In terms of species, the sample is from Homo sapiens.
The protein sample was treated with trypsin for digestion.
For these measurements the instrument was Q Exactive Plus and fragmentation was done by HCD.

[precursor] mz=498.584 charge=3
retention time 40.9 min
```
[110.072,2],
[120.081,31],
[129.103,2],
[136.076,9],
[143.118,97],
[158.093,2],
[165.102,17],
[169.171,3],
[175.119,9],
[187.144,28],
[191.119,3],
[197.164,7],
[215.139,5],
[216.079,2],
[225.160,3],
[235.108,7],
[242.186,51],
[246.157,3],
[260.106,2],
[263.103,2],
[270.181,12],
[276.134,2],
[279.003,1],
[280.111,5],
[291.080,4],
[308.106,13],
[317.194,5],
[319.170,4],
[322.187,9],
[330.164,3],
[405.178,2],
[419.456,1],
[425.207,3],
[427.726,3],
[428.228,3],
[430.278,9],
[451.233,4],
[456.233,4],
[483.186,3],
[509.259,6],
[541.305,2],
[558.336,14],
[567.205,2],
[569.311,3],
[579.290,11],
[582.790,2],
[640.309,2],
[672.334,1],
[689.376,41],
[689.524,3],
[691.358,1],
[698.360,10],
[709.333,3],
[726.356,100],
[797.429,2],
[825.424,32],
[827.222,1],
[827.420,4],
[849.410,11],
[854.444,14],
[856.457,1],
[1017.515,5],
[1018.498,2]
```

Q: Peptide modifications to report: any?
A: The answer is no.

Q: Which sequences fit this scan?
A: TLDFYGVELHSGR [very strong]

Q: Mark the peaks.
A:
| m/z | ion |
|---|---|
| 110.072 | immonium H |
| 120.081 | immonium F |
| 136.076 | immonium Y |
| 158.093 | y1-17 |
| 175.119 | y1 |
| 187.144 | a2 |
| 215.139 | b2 |
| 319.170 | y3 |
| 330.164 | b3 |
| 427.726 | y8(2+) |
| 428.228 | y8(2+) iso1 |
| 456.233 | y4 |
| 483.186 | DFYG internal |
| 509.259 | y9(2+) |
| 569.311 | y5 |
| 579.290 | b10-18(2+) |
| 582.790 | y10(2+) |
| 640.309 | b5 |
| 698.360 | y6 |
| 797.429 | y7 |
| 854.444 | y8 |
| 1017.515 | y9 |

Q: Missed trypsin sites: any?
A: Count: 0.

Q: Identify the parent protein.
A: Tyrosine-protein phosphatase non-receptor type 3 (PTPN3, P26045), residues 213 to 225.